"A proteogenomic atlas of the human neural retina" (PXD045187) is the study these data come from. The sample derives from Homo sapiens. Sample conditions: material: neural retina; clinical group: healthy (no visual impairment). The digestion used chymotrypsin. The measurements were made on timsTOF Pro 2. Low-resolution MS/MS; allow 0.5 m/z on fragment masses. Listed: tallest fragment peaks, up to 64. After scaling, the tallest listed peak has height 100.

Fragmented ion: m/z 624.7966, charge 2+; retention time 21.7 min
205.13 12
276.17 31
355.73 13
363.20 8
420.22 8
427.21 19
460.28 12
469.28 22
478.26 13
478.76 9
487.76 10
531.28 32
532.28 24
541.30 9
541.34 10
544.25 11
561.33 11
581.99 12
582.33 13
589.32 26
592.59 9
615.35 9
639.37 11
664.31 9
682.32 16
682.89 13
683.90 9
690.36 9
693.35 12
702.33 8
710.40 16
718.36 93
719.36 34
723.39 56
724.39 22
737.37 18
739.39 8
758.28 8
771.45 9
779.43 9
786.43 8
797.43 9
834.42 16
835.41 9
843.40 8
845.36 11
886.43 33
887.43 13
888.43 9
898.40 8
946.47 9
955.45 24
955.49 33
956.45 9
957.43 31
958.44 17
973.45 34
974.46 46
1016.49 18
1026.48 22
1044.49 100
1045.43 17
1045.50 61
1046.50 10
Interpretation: KYPAEEPASAW (prob. 99%)
Mods: none
Monoisotopic mass: 1247.5823 Da
Error: -2.9 ppm
Share of listed intensity explained: 48%
Protein: Sickle tail protein homolog (KIAA1217, Q5T5P2)
Residues: 1098-1108
Protein's organism: Homo sapiens
Precursor neutral mass: 1247.579 Da
Peptide ends: one end was not made by the enzyme
Residues whose order the peaks leave open: K1-Y2, P3-A4, P7-A8
Assignments: y(1) 205.13 | y(2) 276.17 | y(3) 363.20 | b(4) 460.28 | y(5) 531.28 | a(5) 561.33 | b(5) 589.32 | a(6) 690.36 | b(6) 718.36 | b(6) isotope 719.36 | b(7)-18 797.43 | b(8) 886.43 | b(8) isotope 887.43 | b(9)-18 955.49 | y(9) 957.43 | y(9) isotope 958.44 | b(9) 973.45 | a(10) 1016.49 | b(10)-18 1026.48 | b(10) 1044.49 | b(10) isotope 1045.43